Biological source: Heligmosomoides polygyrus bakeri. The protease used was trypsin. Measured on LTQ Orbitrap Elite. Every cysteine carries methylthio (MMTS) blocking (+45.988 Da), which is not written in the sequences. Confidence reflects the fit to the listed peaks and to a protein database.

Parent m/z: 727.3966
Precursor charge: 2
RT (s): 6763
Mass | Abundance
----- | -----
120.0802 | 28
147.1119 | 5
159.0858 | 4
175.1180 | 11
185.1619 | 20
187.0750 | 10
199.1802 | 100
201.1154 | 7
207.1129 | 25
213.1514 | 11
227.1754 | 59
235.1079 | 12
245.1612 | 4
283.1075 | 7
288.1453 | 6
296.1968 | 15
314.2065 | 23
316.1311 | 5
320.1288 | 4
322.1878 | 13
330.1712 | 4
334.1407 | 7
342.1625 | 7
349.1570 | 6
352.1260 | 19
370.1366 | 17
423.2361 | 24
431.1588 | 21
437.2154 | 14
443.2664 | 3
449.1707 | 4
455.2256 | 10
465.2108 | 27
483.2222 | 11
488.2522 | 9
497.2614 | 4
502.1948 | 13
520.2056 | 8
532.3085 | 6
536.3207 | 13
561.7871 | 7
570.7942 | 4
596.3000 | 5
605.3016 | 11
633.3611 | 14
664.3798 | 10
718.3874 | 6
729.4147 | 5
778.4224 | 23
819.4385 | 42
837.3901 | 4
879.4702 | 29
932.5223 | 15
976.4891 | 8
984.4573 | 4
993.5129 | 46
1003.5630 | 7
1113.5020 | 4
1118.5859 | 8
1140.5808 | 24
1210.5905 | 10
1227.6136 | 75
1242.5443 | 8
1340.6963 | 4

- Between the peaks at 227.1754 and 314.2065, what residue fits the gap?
  The gap amounts to 87.0311; the matching residue is serine (S) at residue mass 87.0320.

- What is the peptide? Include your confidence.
  #1 LLSFNTNQLTFR | 0.99

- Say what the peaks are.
  120.0802 = Imm-F, 175.1180 = y(1), 199.1802 = a(2), 207.1129 = int(SF-CO), 227.1754 = b(2), 235.1079 = int(SF), 296.1968 = b(3)-H2O, 314.2065 = b(3), 322.1878 = y(2), 423.2361 = y(3), 443.2664 = b(4)-H2O, 488.2522 = y(8)-H2O++, 497.2614 = y(8)++, 536.3207 = y(4), 561.7871 = y(9)-H2O++, 570.7942 = y(9)++, 605.3016 = y(10)-H2O++, 664.3798 = y(5), 718.3874 = prec-H2O++, 778.4224 = y(6), 879.4702 = y(7), 976.4891 = y(8)-NH3, 993.5129 = y(8), 1140.5808 = y(9), 1210.5905 = y(10)-NH3, 1227.6136 = y(10), 1340.6963 = y(11)
Probably mixed in: EGFDAIWTNASLK [z=2] - 147.1119 = y(1), 334.1407 = b(3), 449.1707 = b(4), 520.2056 = b(5), 532.3085 = y(5), 633.3611 = y(6), 819.4385 = y(7), 932.5223 = y(8), 1003.5630 = y(9), 1118.5859 = y(10)